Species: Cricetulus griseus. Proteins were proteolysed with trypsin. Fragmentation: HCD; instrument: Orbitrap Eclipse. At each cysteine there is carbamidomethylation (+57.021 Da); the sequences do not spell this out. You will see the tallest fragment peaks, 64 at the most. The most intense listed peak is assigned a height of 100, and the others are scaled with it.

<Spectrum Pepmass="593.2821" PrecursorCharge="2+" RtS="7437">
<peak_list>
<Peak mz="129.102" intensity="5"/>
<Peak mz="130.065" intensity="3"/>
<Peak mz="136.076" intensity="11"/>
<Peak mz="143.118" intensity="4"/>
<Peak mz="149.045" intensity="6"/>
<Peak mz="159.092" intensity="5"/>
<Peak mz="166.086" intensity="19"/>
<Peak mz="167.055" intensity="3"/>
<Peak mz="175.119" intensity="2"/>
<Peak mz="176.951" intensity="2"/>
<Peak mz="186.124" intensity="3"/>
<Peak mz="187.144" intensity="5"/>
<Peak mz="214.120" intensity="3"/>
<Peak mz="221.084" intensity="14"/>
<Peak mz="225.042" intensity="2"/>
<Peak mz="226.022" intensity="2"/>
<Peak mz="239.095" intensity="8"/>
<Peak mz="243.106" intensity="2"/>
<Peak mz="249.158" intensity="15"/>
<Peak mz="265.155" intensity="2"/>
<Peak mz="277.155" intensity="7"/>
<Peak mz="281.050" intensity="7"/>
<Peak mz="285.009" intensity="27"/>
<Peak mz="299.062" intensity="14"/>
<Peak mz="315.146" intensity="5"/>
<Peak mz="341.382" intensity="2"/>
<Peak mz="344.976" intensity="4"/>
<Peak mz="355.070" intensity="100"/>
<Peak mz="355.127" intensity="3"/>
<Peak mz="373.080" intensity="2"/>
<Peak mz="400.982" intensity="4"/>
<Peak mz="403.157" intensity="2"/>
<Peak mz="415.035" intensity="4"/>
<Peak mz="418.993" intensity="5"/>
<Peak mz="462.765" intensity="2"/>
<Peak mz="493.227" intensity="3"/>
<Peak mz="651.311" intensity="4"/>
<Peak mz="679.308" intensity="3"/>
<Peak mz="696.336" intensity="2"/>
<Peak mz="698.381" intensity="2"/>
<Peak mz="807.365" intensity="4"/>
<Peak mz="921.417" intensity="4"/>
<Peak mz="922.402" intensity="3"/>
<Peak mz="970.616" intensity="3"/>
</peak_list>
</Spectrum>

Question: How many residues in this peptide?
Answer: The peptide has 9 residues.

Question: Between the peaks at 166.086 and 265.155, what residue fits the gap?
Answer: The gap equals 99.069 and corresponds to valine (V), which has a residue mass of 99.068.

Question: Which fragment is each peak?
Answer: 166.09 [y1 +F] | 265.16 [y2 +V] | 277.16 [b2 +YI] | 493.23 [b4 +TD] | 679.31 [b5 +W] | 807.37 [b6 +Q] | 921.42 [b7 +N] | 249.16 [a2] | 651.31 [a5] | 136.08 [immonium Y] | 159.09 [immonium W]

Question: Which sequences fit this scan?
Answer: YITDWQNVF (confidence 0.99)

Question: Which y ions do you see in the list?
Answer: y1 and y2.

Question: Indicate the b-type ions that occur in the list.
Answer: b2, b4, b5, b6 and b7.

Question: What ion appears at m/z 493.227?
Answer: The ion at m/z 493.227 is b4, corresponding to the first 4 residues (YITD), charge 1+.